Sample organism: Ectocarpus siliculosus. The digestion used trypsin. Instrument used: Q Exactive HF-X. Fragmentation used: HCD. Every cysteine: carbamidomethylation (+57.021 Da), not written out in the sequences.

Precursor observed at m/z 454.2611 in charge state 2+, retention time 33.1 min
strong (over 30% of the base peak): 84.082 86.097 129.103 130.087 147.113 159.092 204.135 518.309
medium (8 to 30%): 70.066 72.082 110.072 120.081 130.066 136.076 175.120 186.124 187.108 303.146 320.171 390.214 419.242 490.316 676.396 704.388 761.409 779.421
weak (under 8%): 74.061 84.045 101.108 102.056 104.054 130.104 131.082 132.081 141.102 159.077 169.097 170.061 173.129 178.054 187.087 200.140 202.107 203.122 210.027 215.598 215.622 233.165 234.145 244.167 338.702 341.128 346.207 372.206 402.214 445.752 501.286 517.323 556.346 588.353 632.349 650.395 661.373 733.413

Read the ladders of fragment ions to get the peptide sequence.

With m/z 454.2611 and charge 2+, the precursor has a neutral mass of 906.508 Da.

The y ions, taken from the C-terminus, build up from water plus a proton (19.018):
y1 147.113: +128.095 = K
y2 204.135: +57.022 = G
y3 390.214: +186.079 = W
y5 588.353: +198.139 = perhaps V + V
Step from the last y ion to MH+: 319.16 = tentatively R + Y, order unknown

b series read N-terminus first; origin at a proton (1.007):
b2 320.171: +319.164 = tentatively R + Y, order unknown
b3 419.242: +99.071 = V
b4 518.309: +99.067 = V
b5 704.388: +186.079 = W
b6 761.409: +57.021 = G
Gap from the last b ion to MH+ - H2O: 128.10 = K

What the steps support is <gap 319.164>VVWGK; they leave the rest open.

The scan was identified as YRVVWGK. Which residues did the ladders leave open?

YR weighs 319.164, for the gap of 319.164.
Its calculated mass is 906.508 Da, and the precursor gives 906.508.

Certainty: 0.99
Annotated peaks: 72.082 = immonium V, 84.082 = immonium K-17, 101.108 = immonium K, 129.103 = y1-18, 130.087 = y1-17, 130.104 = y1-18 iso1, 136.076 = immonium Y, 147.113 = y1, 159.092 = immonium W, 186.124 = y2-18, 187.108 = y2-17, 204.135 = y2, 303.146 = b2-17, 320.171 = b2, 372.206 = b6-18^2, 390.214 = y3, 402.214 = b3-17, 419.242 = b3, 445.752 = parent-17^2, 490.316 = a4, 501.286 = b4-17, 518.309 = b4, 588.353 = y5, 676.396 = a5, 704.388 = b5, 733.413 = a6, 761.409 = b6